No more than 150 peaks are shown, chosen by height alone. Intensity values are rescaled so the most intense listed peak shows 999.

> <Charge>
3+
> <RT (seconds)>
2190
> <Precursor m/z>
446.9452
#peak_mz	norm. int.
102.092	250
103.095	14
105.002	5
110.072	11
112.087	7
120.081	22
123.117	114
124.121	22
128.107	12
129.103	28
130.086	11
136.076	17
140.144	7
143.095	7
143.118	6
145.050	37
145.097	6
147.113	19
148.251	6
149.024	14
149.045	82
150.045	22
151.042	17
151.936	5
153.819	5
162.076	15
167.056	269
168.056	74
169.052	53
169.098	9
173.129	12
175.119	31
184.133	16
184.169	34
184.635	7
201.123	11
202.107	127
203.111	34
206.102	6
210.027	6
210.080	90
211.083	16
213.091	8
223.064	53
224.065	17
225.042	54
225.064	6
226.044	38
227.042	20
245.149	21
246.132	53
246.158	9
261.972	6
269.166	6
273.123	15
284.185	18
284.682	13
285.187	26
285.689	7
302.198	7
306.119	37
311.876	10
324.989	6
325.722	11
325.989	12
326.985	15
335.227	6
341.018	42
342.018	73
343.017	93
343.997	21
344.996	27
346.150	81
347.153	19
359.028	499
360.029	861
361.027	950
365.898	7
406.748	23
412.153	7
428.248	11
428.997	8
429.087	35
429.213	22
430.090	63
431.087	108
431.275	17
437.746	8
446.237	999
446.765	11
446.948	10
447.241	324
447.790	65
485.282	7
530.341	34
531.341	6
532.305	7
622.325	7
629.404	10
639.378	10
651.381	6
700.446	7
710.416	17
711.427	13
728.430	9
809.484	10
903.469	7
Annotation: no assignments
Candidates, best first: unknown

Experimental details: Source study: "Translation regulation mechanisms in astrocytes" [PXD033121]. This one is from Mus musculus. Proteolysis was carried out with trypsin. Acquisition details: instrument Q Exactive HF, fragmentation HCD.